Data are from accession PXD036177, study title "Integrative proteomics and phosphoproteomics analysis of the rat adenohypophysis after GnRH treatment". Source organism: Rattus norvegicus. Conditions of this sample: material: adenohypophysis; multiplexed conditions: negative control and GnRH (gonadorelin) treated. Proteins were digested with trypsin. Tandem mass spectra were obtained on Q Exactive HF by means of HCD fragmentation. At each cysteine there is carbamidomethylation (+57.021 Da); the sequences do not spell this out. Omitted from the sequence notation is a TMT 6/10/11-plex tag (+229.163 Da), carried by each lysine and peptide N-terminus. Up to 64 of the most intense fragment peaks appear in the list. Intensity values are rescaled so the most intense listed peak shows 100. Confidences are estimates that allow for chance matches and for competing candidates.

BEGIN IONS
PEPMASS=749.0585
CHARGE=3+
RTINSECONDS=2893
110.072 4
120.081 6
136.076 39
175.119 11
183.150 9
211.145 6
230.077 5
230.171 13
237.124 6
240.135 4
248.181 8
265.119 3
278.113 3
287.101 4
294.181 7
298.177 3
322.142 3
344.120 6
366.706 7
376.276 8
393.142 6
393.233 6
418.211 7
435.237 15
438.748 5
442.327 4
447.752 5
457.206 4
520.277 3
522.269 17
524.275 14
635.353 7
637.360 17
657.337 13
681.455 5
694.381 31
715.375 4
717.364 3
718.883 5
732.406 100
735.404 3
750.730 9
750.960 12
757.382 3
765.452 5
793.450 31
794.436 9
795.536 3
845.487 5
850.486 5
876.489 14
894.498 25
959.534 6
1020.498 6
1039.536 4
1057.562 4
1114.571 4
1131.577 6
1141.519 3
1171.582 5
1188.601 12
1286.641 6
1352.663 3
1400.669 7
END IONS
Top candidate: YMIGVTYGGDNIPLSPYR, probability 99%
PTMs: only the fixed ones; Formula: C100[13C]4H158N23[15N]O29S; Precursor error: +3.8 ppm; Bond coverage: 15 of 17; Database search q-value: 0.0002; Species: Rattus norvegicus; Measured neutral mass: 2244.154 Da
Annotation: 136.076 immonium Y, 175.119 y1, 183.150 int. IP-CO, 211.145 int. IP, 230.077 int. DN, 230.171 intact tag, 237.124 int. TY-CO, 265.119 int. TY, 278.113 int. YGG, 287.101 int. GDN, 298.177 int. PLS, 322.142 int. TYG, 344.120 int. GGDN, 366.706 y6++, 393.142 int. YGGD, 393.233 b1, 418.211 y3-NH3, 435.237 y3, 522.269 y4, 524.275 b2, 635.353 y5, 637.360 b3, 694.381 b4, 715.375 y6-NH3, 732.406 y6, 765.452 a5, 793.450 b5, 845.487 y7, 876.489 b6-H2O, 894.498 b6, 959.534 y8, 1057.562 b7, 1131.577 y10, 1188.601 y11, 1286.641 b10, 1400.669 b11